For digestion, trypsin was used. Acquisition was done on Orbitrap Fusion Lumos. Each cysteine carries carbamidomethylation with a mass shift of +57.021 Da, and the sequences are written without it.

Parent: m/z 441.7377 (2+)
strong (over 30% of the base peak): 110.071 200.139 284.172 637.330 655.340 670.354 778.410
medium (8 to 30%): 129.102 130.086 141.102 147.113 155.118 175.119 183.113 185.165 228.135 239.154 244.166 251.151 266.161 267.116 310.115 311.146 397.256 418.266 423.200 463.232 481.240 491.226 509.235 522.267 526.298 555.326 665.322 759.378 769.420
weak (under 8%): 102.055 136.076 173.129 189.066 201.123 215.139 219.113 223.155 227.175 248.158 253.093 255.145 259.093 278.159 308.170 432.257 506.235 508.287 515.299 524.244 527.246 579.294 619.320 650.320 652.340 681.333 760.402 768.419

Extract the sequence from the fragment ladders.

The precursor ion (m/z 441.7377, charge 2+) has a neutral mass of 881.461 Da.

The y ions, taken from the C-terminus, build up from water plus a proton (19.018):
y1 147.113: +128.095 = K
y2 284.172: +137.059 = H
y3 397.256: +113.084 = L/I
y4 526.298: +129.042 = E
y5 655.340: +129.042 = E
y6 768.419: +113.079 = L/I
From the last y ion to the whole peptide (MH+): 114.05 = N

Answer: the peptide is NIEELHK, with calculated mass 881.461 Da. The ladders do not distinguish L from I.

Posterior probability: 99%
Ions assigned: immonium E (102.055), immonium H (110.071), y1-H2O (129.102), y1-NH3 (130.086), y1 (147.113), a2 (200.139), int LH-CO (223.155), b2 (228.135), int LH (251.151), int EE (259.093), y2-H2O (266.161), y2 (284.172), y3 (397.256), y4-H2O (508.287), int EELH (509.235), y4 (526.298), y5-H2O (637.330), y5 (655.340), y6 (768.419)